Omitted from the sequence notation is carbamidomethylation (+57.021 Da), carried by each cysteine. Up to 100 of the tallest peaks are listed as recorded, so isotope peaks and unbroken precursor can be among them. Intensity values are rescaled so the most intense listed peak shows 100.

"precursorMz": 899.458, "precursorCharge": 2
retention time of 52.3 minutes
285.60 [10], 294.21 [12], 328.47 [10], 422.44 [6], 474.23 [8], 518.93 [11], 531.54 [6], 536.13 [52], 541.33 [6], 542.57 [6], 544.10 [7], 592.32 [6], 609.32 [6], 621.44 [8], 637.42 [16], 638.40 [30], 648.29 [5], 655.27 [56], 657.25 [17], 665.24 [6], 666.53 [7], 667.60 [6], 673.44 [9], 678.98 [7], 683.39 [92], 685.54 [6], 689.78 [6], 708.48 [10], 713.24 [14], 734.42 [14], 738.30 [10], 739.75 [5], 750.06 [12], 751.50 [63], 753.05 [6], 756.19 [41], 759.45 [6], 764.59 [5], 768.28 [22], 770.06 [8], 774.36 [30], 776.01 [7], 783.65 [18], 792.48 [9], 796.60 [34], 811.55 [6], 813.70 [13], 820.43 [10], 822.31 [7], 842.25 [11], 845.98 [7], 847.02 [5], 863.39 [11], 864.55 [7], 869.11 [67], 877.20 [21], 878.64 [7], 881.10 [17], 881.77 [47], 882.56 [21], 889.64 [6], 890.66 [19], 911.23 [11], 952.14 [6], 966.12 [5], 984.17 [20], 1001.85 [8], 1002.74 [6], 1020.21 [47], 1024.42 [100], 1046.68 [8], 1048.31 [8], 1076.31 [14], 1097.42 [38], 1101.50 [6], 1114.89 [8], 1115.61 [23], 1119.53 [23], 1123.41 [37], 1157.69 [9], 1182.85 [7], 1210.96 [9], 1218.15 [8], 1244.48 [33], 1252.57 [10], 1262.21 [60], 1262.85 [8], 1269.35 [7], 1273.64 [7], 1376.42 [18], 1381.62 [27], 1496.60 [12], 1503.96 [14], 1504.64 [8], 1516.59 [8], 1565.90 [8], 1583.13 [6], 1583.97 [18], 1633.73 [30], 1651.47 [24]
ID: TLSDEEVLDLFNQFK
Certainty: strong, 90%
PTMs: none
Calculated mass: 1796.8832 Da
Bonds covered: 13 of 14
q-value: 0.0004
Measured neutral mass: 1796.901 Da
Peptide ends: one end was not made by the enzyme
Stretches of unproven order: T1-L2
Peak identities:
y2+: 294.21
y4+: 536.13
y5+: 683.39
y6+: 796.60
y7+: 911.23
y8+: 1024.42
y9+: 1123.41
y10+: 1252.57
y11+: 1381.62
y12+: 1496.60
y13++: 792.48
b7+: 774.36
b10+: 1115.61
b12+: 1376.42
b13+: 1504.64
b14+: 1651.47
y5-H2O+: 665.24
b6-H2O+: 657.25
b7-H2O+: 756.19
b10-H2O+: 1097.42
b11-H2O+: 1244.48
b14-H2O+: 1633.73
prec-H2O++: 890.66

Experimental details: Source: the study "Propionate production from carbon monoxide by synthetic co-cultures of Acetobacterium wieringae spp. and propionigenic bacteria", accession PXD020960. The study's record names Acetobacterium wieringae and Anaerotignum neopropionicum DSM 3847. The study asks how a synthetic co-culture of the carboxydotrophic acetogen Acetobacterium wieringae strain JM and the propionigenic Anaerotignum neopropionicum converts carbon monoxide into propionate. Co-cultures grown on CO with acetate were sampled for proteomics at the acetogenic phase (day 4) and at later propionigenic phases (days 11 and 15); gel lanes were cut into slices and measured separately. For digestion, trypsin was used. Mass spectrometer LTQ Orbitrap, fragmentation CID. MS2 resolution: low (0.5 m/z tolerance).